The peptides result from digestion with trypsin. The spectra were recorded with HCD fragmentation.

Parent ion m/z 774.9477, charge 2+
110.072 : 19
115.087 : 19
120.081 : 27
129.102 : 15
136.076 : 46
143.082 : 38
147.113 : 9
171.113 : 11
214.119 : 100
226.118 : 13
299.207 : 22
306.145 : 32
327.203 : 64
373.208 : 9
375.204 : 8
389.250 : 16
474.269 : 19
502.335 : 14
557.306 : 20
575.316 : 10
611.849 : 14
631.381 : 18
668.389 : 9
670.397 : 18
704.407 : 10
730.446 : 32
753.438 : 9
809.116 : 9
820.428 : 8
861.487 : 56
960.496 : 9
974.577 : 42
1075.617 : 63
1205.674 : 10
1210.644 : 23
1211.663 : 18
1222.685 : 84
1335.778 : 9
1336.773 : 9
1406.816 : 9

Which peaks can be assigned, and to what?
115.087  a(1)
120.081  immonium F
129.102  y(1)-18
143.082  b(1)
147.113  y(1)
214.119  b(2)
299.207  a(3)
327.203  b(3)
389.250  y(3)
474.269  b(4)
502.335  y(4)
557.306  b(5)-18
575.316  b(5)
611.849  y(10)^2+
631.381  y(5)
668.389  y(11)^2+
670.397  b(6)-18
730.446  y(6)
861.487  y(7)
974.577  y(8)
1075.617  y(9)
1222.685  y(10)
1335.778  y(11)
1336.773  y(11) M+1
1406.816  y(12)

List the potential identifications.
(carb)-VAIFTLMVEINKK
Match confidence: 99%

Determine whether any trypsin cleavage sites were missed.
Total missed: 1 (after K12).

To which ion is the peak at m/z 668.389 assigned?
The ion y(11)^2+ gives the peak at m/z 668.389; it corresponds to the last 11 residues (IFTLMVEINKK), charge 2+.